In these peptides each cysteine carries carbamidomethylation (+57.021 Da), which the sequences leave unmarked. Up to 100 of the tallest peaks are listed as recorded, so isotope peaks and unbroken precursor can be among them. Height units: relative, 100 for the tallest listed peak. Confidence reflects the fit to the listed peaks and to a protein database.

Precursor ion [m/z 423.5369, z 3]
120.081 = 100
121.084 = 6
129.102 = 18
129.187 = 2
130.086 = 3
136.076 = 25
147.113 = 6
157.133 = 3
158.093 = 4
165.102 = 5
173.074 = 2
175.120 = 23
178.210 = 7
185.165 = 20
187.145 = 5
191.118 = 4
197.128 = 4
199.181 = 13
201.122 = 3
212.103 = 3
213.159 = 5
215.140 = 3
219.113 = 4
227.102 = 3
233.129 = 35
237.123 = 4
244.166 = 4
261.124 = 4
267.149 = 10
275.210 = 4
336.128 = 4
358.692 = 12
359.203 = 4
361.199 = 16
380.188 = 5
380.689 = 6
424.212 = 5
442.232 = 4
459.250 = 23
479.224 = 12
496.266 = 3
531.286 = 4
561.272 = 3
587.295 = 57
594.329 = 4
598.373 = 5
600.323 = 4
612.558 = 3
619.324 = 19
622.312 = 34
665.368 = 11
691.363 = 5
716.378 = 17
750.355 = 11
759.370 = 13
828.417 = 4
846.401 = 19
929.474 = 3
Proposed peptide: FFQSHYFHR - 99%
Molecular formula: C62H77N17O13
Matched intensity: 43%
Bond coverage: 7 of 8
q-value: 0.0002
Neutral mass: 1267.589 Da
Annotation:
120.081,immonium F
121.084,immonium F M+1
136.076,immonium Y
158.093,y_1-NH3
175.120,y_1
267.149,a_2
380.188,y_5²⁺
459.250,y_3
479.224,b_7²⁺
561.272,y_8²⁺
622.312,y_4
759.370,y_5
846.401,y_6

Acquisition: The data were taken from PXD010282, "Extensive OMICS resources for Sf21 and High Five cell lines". The study's record names Spodoptera frugiperda and Trichoplusia ni. Sample details: strain: High Five; material: cells; extract: tryptic peptides, high pH reversed-phase prefractionated; method: MaxQuant Andromeda peak list, HCD FTMS. Digestion protease: trypsin. Peaks come from MaxQuant's processed lists, in which most multiply charged fragments are given as 1+.